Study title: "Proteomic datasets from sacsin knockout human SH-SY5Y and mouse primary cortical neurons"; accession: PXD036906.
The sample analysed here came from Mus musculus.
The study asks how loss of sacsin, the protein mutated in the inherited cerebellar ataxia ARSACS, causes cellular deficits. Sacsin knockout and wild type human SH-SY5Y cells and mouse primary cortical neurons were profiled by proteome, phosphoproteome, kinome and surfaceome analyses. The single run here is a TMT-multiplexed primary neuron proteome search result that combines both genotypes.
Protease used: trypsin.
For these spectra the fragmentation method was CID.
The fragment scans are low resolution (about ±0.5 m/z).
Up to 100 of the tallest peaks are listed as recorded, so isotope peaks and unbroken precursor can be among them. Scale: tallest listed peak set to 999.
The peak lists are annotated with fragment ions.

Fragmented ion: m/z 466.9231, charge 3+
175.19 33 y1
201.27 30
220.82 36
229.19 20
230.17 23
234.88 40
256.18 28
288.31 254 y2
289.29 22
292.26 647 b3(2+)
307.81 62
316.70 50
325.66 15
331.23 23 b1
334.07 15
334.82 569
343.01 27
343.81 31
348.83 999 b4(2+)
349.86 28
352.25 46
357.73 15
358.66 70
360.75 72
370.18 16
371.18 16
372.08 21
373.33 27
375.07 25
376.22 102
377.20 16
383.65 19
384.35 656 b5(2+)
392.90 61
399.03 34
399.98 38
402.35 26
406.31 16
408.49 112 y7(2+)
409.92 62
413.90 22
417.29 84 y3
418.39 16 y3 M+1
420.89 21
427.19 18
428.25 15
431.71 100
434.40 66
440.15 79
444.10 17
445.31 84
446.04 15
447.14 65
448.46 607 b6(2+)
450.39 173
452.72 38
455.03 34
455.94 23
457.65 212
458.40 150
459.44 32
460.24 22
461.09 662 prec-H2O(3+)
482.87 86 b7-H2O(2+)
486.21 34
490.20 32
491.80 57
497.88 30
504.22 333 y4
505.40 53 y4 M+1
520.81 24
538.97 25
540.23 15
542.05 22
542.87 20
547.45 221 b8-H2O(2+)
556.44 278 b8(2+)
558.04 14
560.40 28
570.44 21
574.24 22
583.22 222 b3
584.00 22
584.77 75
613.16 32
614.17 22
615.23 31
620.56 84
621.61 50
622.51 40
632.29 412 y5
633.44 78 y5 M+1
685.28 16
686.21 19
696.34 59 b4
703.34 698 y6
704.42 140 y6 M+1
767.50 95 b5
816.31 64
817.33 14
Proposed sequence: [TMT6plex]-THDIAQSEIR (confidence 0.99)
Molecular formula: C56[13C]4H100N17[15N]O20 | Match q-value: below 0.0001 | Protein match: HECT-type E3 ubiquitin transferase (Herc1, E9PZP8) | Location: 2493-2502 | Species: Mus musculus